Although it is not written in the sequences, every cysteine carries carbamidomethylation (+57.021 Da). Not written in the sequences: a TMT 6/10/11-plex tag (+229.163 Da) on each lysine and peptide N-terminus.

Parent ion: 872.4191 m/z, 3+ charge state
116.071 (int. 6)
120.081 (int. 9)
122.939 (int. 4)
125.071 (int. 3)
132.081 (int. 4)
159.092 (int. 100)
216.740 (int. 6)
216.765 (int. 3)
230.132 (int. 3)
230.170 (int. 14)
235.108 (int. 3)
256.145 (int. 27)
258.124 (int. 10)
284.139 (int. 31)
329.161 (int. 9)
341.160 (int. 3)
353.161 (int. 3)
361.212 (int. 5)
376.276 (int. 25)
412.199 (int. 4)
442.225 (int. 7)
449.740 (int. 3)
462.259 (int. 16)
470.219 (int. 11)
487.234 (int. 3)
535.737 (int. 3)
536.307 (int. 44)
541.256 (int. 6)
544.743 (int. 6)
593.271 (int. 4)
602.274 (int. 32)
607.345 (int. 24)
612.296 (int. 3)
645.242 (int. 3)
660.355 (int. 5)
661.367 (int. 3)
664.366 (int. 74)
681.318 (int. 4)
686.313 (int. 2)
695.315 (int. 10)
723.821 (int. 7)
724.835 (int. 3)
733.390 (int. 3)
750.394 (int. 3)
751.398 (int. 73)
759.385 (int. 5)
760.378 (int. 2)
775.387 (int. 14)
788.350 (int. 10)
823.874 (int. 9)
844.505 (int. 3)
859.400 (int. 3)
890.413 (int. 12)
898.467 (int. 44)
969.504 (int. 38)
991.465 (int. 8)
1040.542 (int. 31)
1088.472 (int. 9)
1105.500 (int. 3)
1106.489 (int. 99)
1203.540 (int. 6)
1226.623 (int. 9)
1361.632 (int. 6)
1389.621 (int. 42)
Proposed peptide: MTPTDDTDPWWAAFSGACK (0.99)
Mods: only the fixed ones; Chemical formula: C111[13C]8H173N25[15N]2O35S2; Theoretical neutral mass: 2614.2238 Da; Precursor mass error: +4.5 ppm; Backbone bonds with an ion: 18 of 18; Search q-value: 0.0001; Neutral mass: 2614.235 Da; Stretches of unproven order: none
Labelled peaks: imm. F (120.081); imm. W (159.092); intact tag (230.170); int FS (235.108); int PW-28 (256.145); int WA (258.124); int PW (284.139); int WAA (329.161); b1 (361.212); y1 (376.276); y6^2 (449.740); b2 (462.259); int PWW (470.219); y2 (536.307); int PWWA (541.256); y3 (607.345); int PWWAA (612.296); b4 (660.355); y4 (664.366); y16^3 (686.313); y5-18 (733.390); y5 (751.398); b5 (775.387); b6 (890.413); y6 (898.467); y7 (969.504); b7 (991.465); y8 (1040.542); b8-18 (1088.472); b8 (1106.489); b9 (1203.540); y9 (1226.623); a10 (1361.632); b10 (1389.621)

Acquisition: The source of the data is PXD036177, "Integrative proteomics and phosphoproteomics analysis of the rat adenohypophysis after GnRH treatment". Species of origin: Rattus norvegicus. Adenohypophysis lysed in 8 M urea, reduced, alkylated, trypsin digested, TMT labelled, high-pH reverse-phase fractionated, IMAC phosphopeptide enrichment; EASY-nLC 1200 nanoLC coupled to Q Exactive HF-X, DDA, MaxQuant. Experimental condition: material: adenohypophysis; multiplexed conditions: negative control and GnRH (gonadorelin) treated. The sample was digested using trypsin. Peptide fragmentation: HCD.